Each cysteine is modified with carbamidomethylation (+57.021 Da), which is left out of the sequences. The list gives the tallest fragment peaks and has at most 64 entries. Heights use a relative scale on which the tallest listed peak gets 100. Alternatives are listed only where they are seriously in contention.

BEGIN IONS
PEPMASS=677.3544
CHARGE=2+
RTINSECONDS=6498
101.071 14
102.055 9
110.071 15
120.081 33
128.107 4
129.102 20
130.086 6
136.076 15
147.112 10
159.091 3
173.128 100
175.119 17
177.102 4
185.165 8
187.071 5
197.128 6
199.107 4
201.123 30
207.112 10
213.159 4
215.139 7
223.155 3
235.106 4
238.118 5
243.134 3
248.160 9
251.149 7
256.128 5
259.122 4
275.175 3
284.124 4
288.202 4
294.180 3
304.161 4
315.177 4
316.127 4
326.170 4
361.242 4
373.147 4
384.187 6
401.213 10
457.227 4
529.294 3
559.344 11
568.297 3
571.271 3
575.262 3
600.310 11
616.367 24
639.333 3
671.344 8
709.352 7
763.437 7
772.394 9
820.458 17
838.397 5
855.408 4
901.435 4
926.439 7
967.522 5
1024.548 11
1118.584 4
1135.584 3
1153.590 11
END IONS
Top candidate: TVEGFGFGPTLTK
Estimated confidence: 0.99
Error: -2.5 ppm
Matched intensity: 59%
Bond coverage: 10 of 12
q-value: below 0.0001
Precursor neutral mass: 1352.694 Da
Residues the ladder does not order: T1-V2, P9-T10
Fragment annotation:
a2: 173.13
imm(F): 120.08
b2: 201.12
y6: 616.37
y1-H2O: 129.10
y8: 820.46
y11: 1153.59
y10: 1024.55
y5: 559.34
y1: 147.11
imm(E): 102.06
y2: 248.16
internal TL: 215.14
y7: 763.44
y1-NH3: 130.09
internal TL-H2O: 197.13
y9: 967.52
internal GPT: 256.13
internal GPT-H2O: 238.12
internal EG: 187.07
internal PT: 199.11
y3: 361.24
y11-H2O 2+: 568.30
y11-H2O: 1135.58

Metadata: In terms of species, the sample is from Schistosoma mansoni. Conditions of this sample: material: male head; time: adult, 45 days after mouse infection; sex: male. Protein cleavage by trypsin.